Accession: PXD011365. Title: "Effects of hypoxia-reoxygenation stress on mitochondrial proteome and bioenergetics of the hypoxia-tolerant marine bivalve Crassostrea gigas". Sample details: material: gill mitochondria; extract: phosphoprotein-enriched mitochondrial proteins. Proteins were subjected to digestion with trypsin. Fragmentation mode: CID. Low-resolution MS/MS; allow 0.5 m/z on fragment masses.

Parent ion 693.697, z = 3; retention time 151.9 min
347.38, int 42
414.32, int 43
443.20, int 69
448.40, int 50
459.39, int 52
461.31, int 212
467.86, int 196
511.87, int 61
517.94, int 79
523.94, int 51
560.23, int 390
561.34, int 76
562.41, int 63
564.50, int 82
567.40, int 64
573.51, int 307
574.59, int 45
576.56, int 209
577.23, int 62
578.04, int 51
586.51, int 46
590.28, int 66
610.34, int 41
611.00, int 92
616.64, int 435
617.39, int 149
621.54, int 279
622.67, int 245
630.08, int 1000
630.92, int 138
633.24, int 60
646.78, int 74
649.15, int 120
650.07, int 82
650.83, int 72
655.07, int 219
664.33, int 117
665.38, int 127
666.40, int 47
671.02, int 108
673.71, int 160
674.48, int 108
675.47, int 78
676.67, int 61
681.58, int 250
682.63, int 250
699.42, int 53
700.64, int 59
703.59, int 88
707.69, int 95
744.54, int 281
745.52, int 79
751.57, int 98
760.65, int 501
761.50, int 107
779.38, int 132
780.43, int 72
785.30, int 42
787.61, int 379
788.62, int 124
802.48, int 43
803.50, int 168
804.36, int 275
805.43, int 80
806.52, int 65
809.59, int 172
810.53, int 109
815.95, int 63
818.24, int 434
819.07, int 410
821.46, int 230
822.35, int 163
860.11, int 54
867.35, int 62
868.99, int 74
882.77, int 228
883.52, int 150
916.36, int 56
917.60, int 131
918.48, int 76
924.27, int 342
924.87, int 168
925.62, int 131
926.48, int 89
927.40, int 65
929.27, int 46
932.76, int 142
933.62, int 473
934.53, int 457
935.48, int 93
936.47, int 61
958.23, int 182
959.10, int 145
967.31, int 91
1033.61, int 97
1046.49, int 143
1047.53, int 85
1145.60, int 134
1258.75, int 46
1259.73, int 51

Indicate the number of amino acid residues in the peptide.
It has 18 residues.

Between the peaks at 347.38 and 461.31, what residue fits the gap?
The gap amounts to 113.93; the matching residue is asparagine (N) at residue mass 114.04.

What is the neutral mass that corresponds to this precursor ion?
That works out to 2078.069 Da: (m/z − 1.00728) × 3.

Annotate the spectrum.
y3 at 347.38, y4 at 461.31, y5 at 560.23, y7 at 787.61, y8^2 at 467.86, y9 at 1033.61, y11 at 1258.75, y11^2 at 630.08, y12^2 at 703.59, b4 at 459.39, b7 at 821.46, b9 at 1046.49, b9^2 at 523.94, b10 at 1145.60, b10^2 at 573.51, b13^2 at 760.65, b17^2 at 967.31, b7-H2O at 803.50, b7-NH3 at 804.36, b10-H2O^2 at 564.50, b13-H2O^2 at 751.57, b17-H2O^2 at 958.23, b16^2 or y8-NH3 at 917.60, y5 13C at 561.34, y7 13C at 788.62, b7-NH3 13C at 805.43, b9 13C at 1047.53

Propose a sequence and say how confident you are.
TLEDNTFPQVFNIVNTVK
Confidence in the match: very strong, 99%

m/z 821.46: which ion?
The m/z 821.46 peak is b7, meaning the first 7 residues (TLEDNTF), charge 1+.

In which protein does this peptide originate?
Pyruvate dehydrogenase E1 component subunit beta (A0A8W8LUK7), residues 344 to 361 (shared; other genes: 5).